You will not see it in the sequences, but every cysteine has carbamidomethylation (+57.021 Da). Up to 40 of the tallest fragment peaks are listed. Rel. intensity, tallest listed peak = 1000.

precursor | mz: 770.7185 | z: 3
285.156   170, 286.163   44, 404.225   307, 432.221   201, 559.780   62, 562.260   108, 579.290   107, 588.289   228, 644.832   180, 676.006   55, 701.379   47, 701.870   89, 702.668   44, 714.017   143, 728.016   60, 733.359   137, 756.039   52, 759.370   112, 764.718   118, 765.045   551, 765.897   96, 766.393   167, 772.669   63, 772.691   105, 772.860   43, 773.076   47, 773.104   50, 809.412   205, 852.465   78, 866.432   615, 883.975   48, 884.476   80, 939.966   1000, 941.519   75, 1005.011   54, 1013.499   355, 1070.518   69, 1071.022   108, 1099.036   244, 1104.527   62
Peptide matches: {"LGNFFNSEIIGHETTSAFGIR": "almost certain"}
Calculated monoisotopic mass: 2309.1440 Da; Intensity explained: 81%; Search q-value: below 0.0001; Measured neutral mass: 2309.134 Da
Peak annotations:
  285.156 b3
  404.225 a4
  432.221 b4
  559.780 y10++
  562.260 b5-NH3
  579.290 b5
  588.289 y11++
  644.832 y12++
  676.006 y18+++
  701.379 y13++
  714.017 y19+++
  764.718 precursor-H2O+++
  765.045 precursor-NH3+++
  765.897 y14++
  766.393 y14++ isotope
  809.412 y15++
  866.432 y16++
  939.966 y17++
  1013.499 y18++
  1070.518 y19++
  1071.022 y19++ isotope
  1099.036 y20++

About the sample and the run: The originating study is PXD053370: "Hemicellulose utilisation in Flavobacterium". The sample originates from Flavobacterium sp. F52. Conditions of this sample: material: whole cells; medium: minimal A medium with glucose. Digest: trypsin. Acquisition was done on Orbitrap Fusion.